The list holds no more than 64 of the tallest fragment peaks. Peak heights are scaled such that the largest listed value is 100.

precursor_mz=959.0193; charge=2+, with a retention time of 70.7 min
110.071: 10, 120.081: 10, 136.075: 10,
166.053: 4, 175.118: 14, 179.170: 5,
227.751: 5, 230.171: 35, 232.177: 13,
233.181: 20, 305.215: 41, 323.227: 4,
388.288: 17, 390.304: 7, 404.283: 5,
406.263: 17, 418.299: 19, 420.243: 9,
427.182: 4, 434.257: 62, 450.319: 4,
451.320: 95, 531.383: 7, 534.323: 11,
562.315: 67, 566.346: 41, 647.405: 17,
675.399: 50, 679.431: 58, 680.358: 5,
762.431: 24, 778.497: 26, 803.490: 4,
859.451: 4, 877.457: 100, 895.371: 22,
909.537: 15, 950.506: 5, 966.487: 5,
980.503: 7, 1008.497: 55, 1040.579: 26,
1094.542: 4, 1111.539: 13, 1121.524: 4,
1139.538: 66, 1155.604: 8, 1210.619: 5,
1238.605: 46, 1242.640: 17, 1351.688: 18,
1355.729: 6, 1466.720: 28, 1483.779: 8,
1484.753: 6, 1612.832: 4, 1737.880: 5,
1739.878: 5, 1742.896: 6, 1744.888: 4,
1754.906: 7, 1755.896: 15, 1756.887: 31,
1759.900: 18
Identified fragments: 305.215 cleaved tag, 406.263 a1, 434.257 b1, 451.320 y1, 534.323 a2, 562.315 b2, 566.346 y2, 647.405 a3, 675.399 b3, 679.431 y3, 762.431 b4, 778.497 y4, 859.451 b5-H2O, 877.457 b5, 909.537 y5, 950.506 precursor-NH3^2, 980.503 a6, 1008.497 b6, 1040.579 y6, 1111.539 a7, 1121.524 b7-H2O, 1139.538 b7, 1155.604 y7, 1210.619 a8, 1238.605 b8, 1242.640 y8, 1351.688 b9, 1355.729 y9, 1466.720 b10, 1483.779 y10
Plausible peptides:
1. [TMTpro]-EQLSDMMVLDK[TMTpro] - 99%
Formula: C70[13C]14H143N15[15N]4O26S2
Theoretical neutral mass: 1916.0244 Da
Backbone bonds with an ion: 10 of 10
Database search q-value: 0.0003
Protein: Ras GTPase-activating-like protein IQGAP3 (IQGAP3, Q86VI3)
Organism: Homo sapiens
Observed mass: 1916.024 Da

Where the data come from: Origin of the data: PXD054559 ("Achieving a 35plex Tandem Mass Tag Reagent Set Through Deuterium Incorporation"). The sample material stems from Homo sapiens. The peptides come from proteins digested with trypsin. Fragmentation was carried out by HCD.